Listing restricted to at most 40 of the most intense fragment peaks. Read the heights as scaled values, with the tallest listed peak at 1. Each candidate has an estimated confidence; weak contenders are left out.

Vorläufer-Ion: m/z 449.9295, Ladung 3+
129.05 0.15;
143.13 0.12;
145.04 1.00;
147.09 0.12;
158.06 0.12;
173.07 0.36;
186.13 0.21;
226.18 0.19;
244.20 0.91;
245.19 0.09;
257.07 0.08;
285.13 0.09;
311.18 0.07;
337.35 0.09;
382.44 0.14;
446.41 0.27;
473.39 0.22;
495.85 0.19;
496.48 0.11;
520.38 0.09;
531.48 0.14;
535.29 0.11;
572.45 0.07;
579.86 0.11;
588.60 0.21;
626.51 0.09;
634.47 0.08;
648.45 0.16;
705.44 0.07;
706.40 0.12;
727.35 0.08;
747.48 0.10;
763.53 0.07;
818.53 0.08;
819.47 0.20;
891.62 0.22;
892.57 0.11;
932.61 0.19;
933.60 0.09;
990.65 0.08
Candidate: TANAVGAHGVIIPK, 0.99
Mods: none; Calculated mass: 1346.7670 Da; Matched intensity: 62%; Backbone bonds with an ion: 8 of 13; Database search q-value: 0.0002; Protein match: RNA methyltransferase, TrmH family, group 3 (Ccel_3320, B8I153); Protein positions: 186-199
Fragment assignments:
129.05	y1-H2O
145.04	a2
147.09	y1
173.07	b2
226.18	y2-H2O
244.20	y2
382.44	y7^2
446.41	y9^2
495.85	y10^2
531.48	y11^2
588.60	y12^2
626.51	y6
705.44	b8-NH3
763.53	y7
891.62	y9
892.57	y9 M+1
990.65	y10

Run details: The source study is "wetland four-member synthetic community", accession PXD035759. Cell pellets lysed in SDS/DTT buffer at 60 °C, TCA/acetone precipitation, filter-aided sample preparation with Trypsin/LysC digestion; 2D-LC-MS/MS, label-free, on an Orbitrap instrument. Experimental condition: organism: Ruminiclostridium cellulolyticum + Desulfovibrio vulgaris + Methanospirillum hungatei + Methanosaeta concilii; strain: H10 + Hildenborough + JF-1 + GP6; material: cells (quad-culture cell pellet); medium: modified VM medium with 10 g/L cellulose. Peptides were generated by digestion with trypsin. These are HCD spectra acquired on LTQ Orbitrap Elite. Expect fragment mass errors of up to 0.5 m/z.